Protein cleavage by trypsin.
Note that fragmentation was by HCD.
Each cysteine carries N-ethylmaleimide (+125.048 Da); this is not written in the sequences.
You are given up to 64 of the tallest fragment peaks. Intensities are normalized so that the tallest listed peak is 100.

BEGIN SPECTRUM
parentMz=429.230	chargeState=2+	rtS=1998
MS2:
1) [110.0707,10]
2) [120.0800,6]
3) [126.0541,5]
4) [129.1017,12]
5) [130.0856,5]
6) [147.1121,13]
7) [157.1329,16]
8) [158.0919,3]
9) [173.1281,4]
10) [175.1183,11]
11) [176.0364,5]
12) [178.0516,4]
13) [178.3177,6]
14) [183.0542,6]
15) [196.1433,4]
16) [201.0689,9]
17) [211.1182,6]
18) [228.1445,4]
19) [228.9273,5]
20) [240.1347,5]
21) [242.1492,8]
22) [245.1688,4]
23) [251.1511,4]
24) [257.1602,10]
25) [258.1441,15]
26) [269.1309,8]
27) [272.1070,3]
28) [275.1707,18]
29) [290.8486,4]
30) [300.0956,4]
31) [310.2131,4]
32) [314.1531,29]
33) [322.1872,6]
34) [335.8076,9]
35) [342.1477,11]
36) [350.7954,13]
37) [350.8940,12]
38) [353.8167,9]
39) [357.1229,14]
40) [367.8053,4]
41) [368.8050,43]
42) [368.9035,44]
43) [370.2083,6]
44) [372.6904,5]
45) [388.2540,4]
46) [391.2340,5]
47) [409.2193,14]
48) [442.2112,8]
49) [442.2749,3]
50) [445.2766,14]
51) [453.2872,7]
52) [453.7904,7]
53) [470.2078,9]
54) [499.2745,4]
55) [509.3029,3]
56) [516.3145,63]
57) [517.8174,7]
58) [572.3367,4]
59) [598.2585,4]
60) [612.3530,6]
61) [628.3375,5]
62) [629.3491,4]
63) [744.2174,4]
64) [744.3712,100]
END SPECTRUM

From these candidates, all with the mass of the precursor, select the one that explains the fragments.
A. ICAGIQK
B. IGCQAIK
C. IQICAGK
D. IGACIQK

A
How many b and y ions match? 9 for A, 4 for B, 5 for C and 7 for D.

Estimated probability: 99%
Identified fragments:
y1-18	129.1017
y1-17	130.0856
y1	147.1121
int IQ	242.1492
y2-18	257.1602
y2-17	258.1441
y2	275.1707
a2	314.1531
b2	342.1477
int CAG	357.1229
int AGIQ	370.2083
y6^2	372.6904
y3	388.2540
a4	442.2112
y4	445.2766
b4	470.2078
y5	516.3145
y6	744.3712